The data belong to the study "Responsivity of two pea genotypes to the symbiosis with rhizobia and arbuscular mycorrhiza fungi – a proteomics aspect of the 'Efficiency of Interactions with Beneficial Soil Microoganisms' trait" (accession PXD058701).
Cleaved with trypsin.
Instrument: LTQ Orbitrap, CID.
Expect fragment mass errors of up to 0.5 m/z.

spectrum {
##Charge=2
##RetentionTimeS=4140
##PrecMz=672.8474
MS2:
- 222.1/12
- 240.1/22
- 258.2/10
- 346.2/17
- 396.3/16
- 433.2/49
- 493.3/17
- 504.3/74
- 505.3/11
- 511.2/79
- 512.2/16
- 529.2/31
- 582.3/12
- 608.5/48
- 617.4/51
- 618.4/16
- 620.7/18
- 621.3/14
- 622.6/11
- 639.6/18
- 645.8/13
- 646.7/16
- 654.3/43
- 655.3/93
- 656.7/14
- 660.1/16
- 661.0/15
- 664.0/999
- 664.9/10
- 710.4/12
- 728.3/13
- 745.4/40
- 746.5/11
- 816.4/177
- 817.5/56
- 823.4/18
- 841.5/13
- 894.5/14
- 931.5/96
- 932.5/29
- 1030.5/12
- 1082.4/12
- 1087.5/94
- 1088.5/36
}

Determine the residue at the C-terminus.
It is arginine (R).

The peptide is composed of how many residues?
Number of residues: 14.

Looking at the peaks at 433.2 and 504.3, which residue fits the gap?
The gap equals 71.1 and corresponds to alanine (A), which has a residue mass of 71.0.

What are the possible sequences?
EKGVDAQIASGGGR [almost certain]

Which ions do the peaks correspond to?
240.1 b(2)-H2O | 346.2 y(4) | 433.2 y(5) | 504.3 y(6) | 505.3 y(6) iso1 | 511.2 b(5)-H2O | 529.2 b(5) | 608.5 y(13) 2+ | 617.4 y(7) | 618.4 y(7) iso1 | 664.0 precursor-H2O 2+ | 745.4 y(8) | 746.5 y(8) iso1 | 816.4 y(9) | 817.5 y(9) iso1 | 841.5 b(8) | 931.5 y(10) | 932.5 y(10) iso1 | 1087.5 y(12) | 1088.5 y(12) iso1

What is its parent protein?
2,3-bisphosphoglycerate-independent phosphoglycerate mutase (KIW84_033850, A0A9D5B3P8, Pisum sativum), residues 193 to 206.

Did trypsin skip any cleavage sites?
1 in total, after K2.

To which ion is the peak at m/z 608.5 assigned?
The peak at m/z 608.5 is y(13) 2+: the last 13 residues (KGVDAQIASGGGR), charge 2+.

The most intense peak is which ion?
The ion observed at m/z 664.0 is precursor-H2O 2+. It represents the whole peptide after loss of water.